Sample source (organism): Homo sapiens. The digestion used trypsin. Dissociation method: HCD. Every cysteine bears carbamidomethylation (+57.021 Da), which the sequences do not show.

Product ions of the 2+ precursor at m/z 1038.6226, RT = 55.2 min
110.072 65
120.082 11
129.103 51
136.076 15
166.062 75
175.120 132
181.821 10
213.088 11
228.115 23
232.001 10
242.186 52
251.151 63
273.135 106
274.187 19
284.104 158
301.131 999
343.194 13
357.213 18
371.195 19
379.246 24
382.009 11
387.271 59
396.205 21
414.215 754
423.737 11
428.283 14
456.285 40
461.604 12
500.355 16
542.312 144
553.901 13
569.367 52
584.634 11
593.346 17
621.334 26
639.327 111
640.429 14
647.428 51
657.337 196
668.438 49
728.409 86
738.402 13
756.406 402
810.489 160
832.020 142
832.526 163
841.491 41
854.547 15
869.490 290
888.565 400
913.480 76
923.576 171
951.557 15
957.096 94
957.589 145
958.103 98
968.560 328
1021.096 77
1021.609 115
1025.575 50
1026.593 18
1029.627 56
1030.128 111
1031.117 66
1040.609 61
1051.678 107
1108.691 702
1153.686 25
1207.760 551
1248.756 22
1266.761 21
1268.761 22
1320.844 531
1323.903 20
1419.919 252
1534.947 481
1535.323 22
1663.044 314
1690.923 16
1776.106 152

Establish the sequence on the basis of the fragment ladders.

A precursor at m/z 1038.6226 with charge 2+ means a neutral mass of 2075.231 Da.

y ions in order from the C-terminus, measured from water plus a proton (19.018):
y1 175.120: +156.102 = R
y2 274.187: +99.067 = V
y3 387.271: +113.084 = L/I
y4 500.355: +113.084 = L/I
y5 647.428: +147.073 = F
y6 810.489: +163.061 = Y
y7 923.576: +113.087 = L/I
y8 1051.678: +128.102 = K
y9 1108.691: +57.013 = G
y10 1207.760: +99.069 = V
y11 1320.844: +113.084 = L/I
y12 1419.919: +99.075 = V
y13 1534.947: +115.028 = D
y14 1663.044: +128.097 = K
Mass difference, last y ion to MH+: 413.19 = an unresolved gap

Take a proton (1.007) as the start and read the b series from the N-terminus:
b2 301.131: +300.124 = a gap that could be H + Y, or N + W
b3 414.215: +113.084 = L/I
b4 542.312: +128.097 = K
b5 657.337: +115.025 = D
b6 756.406: +99.069 = V
b7 869.490: +113.084 = L/I
b8 968.560: +99.070 = V
b9 1025.575: +57.015 = G
b10 1153.686: +128.111 = K
b11 1266.761: +113.075 = L/I

So far the sequence reads (300.124 Da)LKDVLVGKLYFLLVR, with masses in place of the unread parts. Each L may be isoleucine.

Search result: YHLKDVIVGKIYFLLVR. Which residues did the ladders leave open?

YH accounts for the 300.124 gap (calc. 300.122).
Total: 2075.230 Da calculated, 2075.231 Da from the precursor.

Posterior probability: 99%
Matched peaks: 301.13 is b(2) | 414.22 is b(3) | 1108.69 is y(9) | 1207.76 is y(10) | 1320.84 is y(11) | 1534.95 is y(13) | 756.41 is b(6) | 888.57 is y(15)²⁺ | 968.56 is b(8) | 1663.04 is y(14) | 869.49 is b(7) | 1419.92 is y(12) | 657.34 is b(5) | 923.58 is y(7) | 832.53 is y(14)²⁺ isotope | 810.49 is y(6) | 1776.11 is y(15) | 957.59 is y(16)²⁺ isotope | 542.31 is b(4) | 832.02 is y(14)²⁺ | 175.12 is y(1) | 1030.13 is parent-H2O²⁺ isotope | 639.33 is b(5)-H2O | 1051.68 is y(8) | 273.14 is a(2) | 957.10 is y(16)²⁺ | 728.41 is a(6) | 110.07 is imm. H | 251.15 is internal HL | 387.27 is y(3) | 1029.63 is parent-H2O²⁺ | 242.19 is internal LK | 647.43 is y(5) | 1025.58 is b(9) | 841.49 is a(7) | 456.29 is internal LKDV | 1153.69 is b(10) | 379.25 is internal HLK | 1248.76 is b(11)-H2O | 1266.76 is b(11) | 396.21 is b(3)-H2O | 274.19 is y(2) | 357.21 is internal LKD | 500.36 is y(4) | 136.08 is imm. Y | 738.40 is b(6)-H2O | 120.08 is imm. F